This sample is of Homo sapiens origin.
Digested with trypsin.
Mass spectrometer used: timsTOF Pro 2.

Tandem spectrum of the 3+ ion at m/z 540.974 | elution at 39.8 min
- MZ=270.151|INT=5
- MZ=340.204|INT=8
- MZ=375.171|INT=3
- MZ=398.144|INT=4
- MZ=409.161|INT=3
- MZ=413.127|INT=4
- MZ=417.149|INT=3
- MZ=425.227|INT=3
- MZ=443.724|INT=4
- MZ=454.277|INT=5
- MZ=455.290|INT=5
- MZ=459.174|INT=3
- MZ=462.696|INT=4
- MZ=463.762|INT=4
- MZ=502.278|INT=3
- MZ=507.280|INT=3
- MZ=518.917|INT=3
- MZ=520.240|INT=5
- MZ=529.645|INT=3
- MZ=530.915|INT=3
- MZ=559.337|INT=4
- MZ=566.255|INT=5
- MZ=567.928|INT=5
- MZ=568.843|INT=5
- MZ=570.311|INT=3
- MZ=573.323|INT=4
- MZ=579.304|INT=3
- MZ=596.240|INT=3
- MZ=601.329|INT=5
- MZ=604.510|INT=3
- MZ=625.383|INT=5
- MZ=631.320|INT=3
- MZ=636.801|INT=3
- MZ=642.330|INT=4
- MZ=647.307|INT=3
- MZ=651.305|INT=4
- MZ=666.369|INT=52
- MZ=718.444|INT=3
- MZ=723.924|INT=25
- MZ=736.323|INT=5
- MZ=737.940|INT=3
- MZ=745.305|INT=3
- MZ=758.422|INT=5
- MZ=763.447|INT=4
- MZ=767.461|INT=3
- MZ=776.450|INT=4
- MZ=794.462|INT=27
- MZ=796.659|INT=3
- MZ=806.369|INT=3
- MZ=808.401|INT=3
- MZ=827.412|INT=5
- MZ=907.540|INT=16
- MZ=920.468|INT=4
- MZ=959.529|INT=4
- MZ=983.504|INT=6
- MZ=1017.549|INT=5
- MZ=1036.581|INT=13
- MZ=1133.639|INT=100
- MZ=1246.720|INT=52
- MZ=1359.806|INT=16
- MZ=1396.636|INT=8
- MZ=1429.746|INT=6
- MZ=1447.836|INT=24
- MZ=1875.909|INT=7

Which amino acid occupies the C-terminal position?
Arginine, symbol R.

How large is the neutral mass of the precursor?
1619.900 Da, obtained as 3 × (m/z − 1.00728).

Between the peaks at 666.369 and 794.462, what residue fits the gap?
The two peaks differ by 128.093; this matches lysine (K), residue mass 128.095.

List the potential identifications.
1) SSSLLPEIKPEHKR (almost certain)

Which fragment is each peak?
  1133.639 y9
  1246.720 y10
  666.369 y5
  794.462 y6
  723.924 y12++
  907.540 y7
  1359.806 y11
  1036.581 y8
  1429.746 b13-NH3
  454.277 y7++
  758.422 y13-H2O++
  776.450 y6-H2O

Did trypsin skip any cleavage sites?
n = 1; after K13.

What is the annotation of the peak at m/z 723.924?
The signal at m/z 723.924 corresponds to y12++, namely the last 12 residues (SLLPEIKPEHKR), charge 2+.

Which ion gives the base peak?
The identity of the m/z 1133.639 peak is y9: the last 9 residues (PEIKPEHKR), charge 1+.

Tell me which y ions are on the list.
y5, y6, y7, y8, y9, y10, y11 and y12.